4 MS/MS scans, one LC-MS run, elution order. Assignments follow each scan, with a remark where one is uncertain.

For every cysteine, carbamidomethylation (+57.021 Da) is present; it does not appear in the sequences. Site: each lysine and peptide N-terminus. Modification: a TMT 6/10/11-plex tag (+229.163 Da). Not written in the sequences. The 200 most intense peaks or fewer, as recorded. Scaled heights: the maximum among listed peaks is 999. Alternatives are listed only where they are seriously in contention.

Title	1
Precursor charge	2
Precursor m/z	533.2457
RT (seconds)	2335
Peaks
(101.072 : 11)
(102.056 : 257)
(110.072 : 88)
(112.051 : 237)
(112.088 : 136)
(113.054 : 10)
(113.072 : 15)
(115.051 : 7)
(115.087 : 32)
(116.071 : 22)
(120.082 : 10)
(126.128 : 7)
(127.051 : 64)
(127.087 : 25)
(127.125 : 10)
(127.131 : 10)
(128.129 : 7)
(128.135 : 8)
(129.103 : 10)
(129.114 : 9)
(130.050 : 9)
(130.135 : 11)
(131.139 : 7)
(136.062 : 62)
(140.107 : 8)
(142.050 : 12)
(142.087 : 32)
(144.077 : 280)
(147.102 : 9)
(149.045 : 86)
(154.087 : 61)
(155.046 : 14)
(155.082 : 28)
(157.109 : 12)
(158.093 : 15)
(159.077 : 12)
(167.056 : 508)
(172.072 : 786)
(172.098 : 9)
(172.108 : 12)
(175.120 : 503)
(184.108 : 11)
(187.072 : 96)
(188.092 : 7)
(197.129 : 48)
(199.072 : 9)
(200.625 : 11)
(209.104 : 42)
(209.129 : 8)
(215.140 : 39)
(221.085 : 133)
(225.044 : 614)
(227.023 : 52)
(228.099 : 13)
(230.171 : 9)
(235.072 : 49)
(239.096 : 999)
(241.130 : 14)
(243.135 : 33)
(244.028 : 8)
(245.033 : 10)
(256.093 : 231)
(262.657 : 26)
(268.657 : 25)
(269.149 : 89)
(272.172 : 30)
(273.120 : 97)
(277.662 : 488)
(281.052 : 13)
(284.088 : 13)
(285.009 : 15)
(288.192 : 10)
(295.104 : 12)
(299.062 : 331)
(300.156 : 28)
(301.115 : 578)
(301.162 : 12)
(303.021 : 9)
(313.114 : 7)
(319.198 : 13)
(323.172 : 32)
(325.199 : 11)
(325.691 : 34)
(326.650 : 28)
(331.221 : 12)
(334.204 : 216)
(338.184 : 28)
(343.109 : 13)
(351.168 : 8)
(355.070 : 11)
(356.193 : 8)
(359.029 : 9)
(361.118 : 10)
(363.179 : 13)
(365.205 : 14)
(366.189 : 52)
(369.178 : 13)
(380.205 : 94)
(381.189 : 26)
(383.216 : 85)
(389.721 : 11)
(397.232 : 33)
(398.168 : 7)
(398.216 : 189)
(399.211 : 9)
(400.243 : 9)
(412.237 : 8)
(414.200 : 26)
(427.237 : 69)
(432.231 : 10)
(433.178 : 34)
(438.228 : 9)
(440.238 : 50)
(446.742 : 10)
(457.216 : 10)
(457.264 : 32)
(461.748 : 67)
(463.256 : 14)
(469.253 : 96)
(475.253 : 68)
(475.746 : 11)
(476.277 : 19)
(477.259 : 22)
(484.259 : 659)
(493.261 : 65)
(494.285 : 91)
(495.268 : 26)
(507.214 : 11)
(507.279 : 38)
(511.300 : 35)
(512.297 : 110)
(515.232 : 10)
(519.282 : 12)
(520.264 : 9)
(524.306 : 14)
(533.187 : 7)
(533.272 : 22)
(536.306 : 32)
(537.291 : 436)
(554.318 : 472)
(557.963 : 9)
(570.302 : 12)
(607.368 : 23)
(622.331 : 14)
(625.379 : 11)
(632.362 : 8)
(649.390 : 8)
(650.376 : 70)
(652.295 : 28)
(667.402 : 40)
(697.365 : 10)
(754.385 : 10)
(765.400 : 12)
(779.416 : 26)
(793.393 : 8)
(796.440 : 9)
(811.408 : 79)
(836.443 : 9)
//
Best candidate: none found

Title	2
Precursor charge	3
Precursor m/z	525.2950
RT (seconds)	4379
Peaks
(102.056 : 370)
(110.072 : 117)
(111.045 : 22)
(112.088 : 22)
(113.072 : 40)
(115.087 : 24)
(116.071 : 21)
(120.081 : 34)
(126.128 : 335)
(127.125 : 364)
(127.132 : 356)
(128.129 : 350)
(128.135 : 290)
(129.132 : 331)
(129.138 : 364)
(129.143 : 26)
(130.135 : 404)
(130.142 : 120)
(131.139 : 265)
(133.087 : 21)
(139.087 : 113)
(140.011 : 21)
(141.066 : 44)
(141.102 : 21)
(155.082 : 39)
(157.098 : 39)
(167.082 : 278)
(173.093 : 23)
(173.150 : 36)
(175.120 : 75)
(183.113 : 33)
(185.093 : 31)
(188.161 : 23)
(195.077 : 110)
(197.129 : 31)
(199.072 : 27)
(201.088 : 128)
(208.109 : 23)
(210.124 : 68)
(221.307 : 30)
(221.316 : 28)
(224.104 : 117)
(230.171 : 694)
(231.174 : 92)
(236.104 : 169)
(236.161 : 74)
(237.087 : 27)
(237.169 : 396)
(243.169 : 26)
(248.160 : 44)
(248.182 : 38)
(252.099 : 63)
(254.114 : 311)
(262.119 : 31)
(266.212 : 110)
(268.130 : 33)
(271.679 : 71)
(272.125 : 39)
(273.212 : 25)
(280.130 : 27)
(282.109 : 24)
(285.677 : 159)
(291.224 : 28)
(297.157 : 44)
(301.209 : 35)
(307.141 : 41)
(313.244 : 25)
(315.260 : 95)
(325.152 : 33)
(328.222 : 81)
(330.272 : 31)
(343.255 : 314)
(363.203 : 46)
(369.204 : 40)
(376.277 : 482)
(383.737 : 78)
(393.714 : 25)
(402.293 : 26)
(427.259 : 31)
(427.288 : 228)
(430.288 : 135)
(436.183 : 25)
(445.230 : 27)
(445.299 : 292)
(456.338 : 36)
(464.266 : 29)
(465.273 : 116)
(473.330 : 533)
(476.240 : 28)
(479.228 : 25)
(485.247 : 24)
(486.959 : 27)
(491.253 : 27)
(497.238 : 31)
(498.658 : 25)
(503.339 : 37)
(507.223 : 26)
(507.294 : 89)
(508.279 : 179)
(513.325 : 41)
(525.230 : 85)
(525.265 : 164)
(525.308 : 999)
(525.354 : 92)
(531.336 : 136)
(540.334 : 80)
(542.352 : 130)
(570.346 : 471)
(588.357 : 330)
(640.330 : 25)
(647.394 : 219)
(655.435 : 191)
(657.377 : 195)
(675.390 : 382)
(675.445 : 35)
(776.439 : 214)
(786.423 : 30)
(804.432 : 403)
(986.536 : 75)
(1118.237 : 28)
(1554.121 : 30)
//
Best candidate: none found

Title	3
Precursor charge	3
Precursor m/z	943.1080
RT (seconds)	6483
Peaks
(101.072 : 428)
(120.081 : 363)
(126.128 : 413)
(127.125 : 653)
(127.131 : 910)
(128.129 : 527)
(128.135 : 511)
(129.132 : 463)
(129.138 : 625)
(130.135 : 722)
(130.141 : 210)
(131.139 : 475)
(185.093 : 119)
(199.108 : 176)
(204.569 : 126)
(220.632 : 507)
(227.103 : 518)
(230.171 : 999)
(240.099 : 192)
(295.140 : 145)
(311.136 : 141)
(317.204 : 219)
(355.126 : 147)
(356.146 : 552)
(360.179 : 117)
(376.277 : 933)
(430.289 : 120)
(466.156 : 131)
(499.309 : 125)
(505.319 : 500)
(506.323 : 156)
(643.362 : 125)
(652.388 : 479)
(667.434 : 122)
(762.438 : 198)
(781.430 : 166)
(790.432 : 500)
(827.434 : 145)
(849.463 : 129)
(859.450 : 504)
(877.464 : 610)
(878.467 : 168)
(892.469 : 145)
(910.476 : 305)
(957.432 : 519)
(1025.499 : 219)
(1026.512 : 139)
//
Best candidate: no peptide assigned

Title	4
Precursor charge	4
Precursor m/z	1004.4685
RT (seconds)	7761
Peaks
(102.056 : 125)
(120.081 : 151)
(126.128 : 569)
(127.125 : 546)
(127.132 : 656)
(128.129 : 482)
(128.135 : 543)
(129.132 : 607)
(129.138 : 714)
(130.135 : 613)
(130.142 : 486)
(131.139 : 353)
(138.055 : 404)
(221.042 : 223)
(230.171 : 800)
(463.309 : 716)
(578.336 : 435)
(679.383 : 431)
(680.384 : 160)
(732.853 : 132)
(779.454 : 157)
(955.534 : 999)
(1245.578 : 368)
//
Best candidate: none found

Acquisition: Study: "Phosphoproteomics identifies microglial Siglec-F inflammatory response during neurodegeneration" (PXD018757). organism=Mus musculus. Phosphoproteomics of mouse models of neurodegeneration (CK-p25, 5XFAD, Tau P301S) in hippocampus and cortex, compared with wild-type or control mice. TMT-multiplexed peptides were enriched for phosphotyrosine, MAPK/CDK substrate motifs or global phosphopeptides. Conditions of this sample: method: TMT labelled, phosphopeptide enrichment, LC-MS/MS. Proteolytic enzyme: trypsin. Fragmentation | HCD.